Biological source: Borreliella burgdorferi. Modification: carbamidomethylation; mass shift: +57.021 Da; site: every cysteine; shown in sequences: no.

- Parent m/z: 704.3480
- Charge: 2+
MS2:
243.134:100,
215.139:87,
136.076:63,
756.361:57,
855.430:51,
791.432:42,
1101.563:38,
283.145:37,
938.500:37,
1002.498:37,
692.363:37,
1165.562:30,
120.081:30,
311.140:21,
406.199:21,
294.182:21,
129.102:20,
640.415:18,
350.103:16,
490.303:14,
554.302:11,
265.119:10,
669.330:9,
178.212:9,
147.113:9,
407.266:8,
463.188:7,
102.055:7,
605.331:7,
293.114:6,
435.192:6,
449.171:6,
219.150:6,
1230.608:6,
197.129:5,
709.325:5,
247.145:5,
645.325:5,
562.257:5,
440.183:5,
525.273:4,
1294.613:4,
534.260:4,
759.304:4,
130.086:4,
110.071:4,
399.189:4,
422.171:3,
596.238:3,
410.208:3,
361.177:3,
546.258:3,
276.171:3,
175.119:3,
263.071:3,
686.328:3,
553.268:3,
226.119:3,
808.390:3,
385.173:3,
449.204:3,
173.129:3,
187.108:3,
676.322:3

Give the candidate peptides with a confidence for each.
LEYFVSDM(ox)IFK
Reliability: confident

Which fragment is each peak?
m/z 147.113: y1
m/z 294.182: y2
m/z 407.266: y3
m/z 554.302: y4
m/z 669.330: y5
m/z 756.361: y6
m/z 855.430: y7
m/z 1002.498: y8
m/z 1165.562: y9
m/z 1294.613: y10
m/z 243.134: b2
m/z 406.199: b3
m/z 553.268: b4
m/z 129.102: y1-H2O
m/z 130.086: y1-NH3
m/z 276.171: y2-H2O
m/z 490.303: y4-CH4SO
m/z 605.331: y5-CH4SO
m/z 692.363: y6-CH4SO
m/z 791.432: y7-CH4SO
m/z 938.500: y8-CH4SO
m/z 1101.563: y9-CH4SO
m/z 1230.608: y10-CH4SO
m/z 215.139: a2
m/z 525.273: a4
m/z 187.108: internal VS
m/z 219.150: internal FV-CO
m/z 247.145: internal FV
m/z 263.071: internal DM(ox)
m/z 265.119: internal EY-CO
m/z 283.145: internal YF-CO
m/z 293.114: internal EY
m/z 311.140: internal YF
m/z 350.103: internal SDM(ox)
m/z 410.208: internal YFV
m/z 422.171: internal EYF-H2O
m/z 440.183: internal EYF
m/z 449.171: internal VSDM(ox)
m/z 449.204: internal FVSD
m/z 463.188: internal SDM(ox)I
m/z 102.055: immonium E
m/z 120.081: immonium F
m/z 136.076: immonium Y